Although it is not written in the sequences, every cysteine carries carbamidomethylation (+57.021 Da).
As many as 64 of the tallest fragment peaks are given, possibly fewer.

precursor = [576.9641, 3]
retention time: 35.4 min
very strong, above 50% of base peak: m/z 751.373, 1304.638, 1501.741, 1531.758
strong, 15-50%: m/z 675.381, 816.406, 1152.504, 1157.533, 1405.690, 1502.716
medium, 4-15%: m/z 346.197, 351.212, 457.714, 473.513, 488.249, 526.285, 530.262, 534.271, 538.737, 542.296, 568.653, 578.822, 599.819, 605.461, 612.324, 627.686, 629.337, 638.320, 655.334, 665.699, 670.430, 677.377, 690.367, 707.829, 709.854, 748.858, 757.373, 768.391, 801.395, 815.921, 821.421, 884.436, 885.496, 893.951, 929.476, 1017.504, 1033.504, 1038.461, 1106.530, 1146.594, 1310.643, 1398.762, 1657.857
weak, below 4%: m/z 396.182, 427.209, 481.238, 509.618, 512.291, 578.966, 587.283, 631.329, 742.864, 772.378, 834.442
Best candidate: AGVPEELVEDEMVRR
Estimated probability: 0.90
Modified residues: none; Monoisotopic mass: 1727.8512 Da; Backbone bonds with an ion: 6 of 14; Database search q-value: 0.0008; Observed mass: 1727.870 Da; Residues whose order the peaks leave open: A1-G2, P4-E5, V8-D10, E11-R15
Peak assignments: y13³⁺ = 534.27, y10²⁺ = 638.32, y5 = 690.37, y12-NH3²⁺ = 742.86, y12²⁺ = 751.37, y8 = 1033.50, y9 = 1146.59, y12 = 1501.74

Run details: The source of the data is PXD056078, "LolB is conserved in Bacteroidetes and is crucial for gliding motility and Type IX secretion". Species of origin: Flavobacterium johnsoniae. Proteins were subjected to digestion with trypsin. The instrument used was timsTOF Pro.